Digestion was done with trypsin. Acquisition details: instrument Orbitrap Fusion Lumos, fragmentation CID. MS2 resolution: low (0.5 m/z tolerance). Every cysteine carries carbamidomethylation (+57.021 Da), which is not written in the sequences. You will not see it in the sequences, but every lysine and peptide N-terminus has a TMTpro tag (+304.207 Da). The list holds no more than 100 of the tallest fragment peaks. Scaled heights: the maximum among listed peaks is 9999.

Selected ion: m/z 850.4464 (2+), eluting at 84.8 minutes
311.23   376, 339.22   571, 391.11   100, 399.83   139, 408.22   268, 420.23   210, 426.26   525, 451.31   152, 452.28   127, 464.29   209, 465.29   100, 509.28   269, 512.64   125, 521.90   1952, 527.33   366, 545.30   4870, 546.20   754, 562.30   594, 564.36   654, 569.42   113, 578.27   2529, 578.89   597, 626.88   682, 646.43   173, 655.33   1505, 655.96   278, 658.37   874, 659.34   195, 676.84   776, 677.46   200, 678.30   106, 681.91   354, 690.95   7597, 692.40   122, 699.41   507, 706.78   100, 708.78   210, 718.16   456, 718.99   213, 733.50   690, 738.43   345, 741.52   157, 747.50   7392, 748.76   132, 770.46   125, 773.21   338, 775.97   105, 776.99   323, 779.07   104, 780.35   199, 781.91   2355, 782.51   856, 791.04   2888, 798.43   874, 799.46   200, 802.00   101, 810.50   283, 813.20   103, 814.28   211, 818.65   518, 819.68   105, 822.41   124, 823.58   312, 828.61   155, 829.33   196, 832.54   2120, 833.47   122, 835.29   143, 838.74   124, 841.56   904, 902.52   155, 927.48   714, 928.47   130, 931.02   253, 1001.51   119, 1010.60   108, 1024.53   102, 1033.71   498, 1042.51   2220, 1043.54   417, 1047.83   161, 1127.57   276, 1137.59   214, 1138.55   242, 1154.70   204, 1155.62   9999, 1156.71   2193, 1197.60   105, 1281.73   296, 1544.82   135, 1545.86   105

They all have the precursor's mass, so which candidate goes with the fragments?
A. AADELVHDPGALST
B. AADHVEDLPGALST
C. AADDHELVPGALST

Best fit: B
Ion matches (b and y): 12 for A, 21 for B and 15 for C.

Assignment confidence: firm
Fragment assignments:
1155.62 → b_8
690.95 → b_11^2
747.50 → b_12^2
545.30 → y_6
791.04 → b_13^2
578.27 → b_8^2
781.91 → b_13-H2O^2
1042.51 → b_7
1156.71 → b_8 M+1
521.90 → b_7^2
655.33 → b_10^2
841.56 → p-H2O^2
658.37 → y_7
798.43 → b_5
546.20 → y_6 M+1
927.48 → b_6
562.30 → b_3
699.41 → b_4
1043.54 → b_7 M+1
527.33 → y_6-H2O
1281.73 → a_10
1127.57 → a_8
1138.55 → y_11
1137.59 → b_8-H2O
799.46 → b_5 M+1
659.34 → y_7 M+1
928.47 → b_6 M+1